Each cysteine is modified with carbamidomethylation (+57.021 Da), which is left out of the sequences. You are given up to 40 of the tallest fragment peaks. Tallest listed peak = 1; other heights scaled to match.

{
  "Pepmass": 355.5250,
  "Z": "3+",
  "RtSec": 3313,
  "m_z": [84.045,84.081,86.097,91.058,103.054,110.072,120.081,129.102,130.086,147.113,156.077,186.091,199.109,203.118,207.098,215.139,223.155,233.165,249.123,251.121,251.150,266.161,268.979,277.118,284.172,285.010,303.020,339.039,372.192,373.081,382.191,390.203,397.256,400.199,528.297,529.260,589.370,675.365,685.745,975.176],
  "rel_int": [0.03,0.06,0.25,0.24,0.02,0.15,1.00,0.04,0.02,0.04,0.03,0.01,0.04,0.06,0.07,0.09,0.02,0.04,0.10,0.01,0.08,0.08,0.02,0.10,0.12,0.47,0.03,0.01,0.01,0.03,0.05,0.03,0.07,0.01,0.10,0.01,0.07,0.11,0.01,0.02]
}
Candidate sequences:
1. FELFMLHK - very strong
Elemental formula: C52H77N11O11S
Monoisotopic mass: 1063.5525 Da
Precursor mass error: +0.7 ppm
Matched intensity: 66%
Source protein: Lysine--tRNA ligase (A0A3Q0KK01)
Position in protein: 446-453
Taxon: Schistosoma mansoni
Order not fixed by the main ion series: F1-E2
Fragment assignments: 84.045 is immonium E-H2O; 84.081 is immonium K-NH3; 86.097 is immonium L/I; 110.072 is immonium H; 120.081 is immonium F; 129.102 is y1-H2O; 130.086 is y1-NH3; 147.113 is y1; 223.155 is int. LH-CO; 249.123 is a2; 251.150 is int. LH; 266.161 is y2-H2O; 277.118 is b2; 284.172 is y2; 372.192 is b3-H2O; 382.191 is int. MLH; 390.203 is b3; 397.256 is y3; 528.297 is y4; 529.260 is int. FMLH; 675.365 is y5

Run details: The sample is from Schistosoma mansoni. Sample details: material: esophageal fragment; time: adult, 45 days after mouse infection. Digest: trypsin.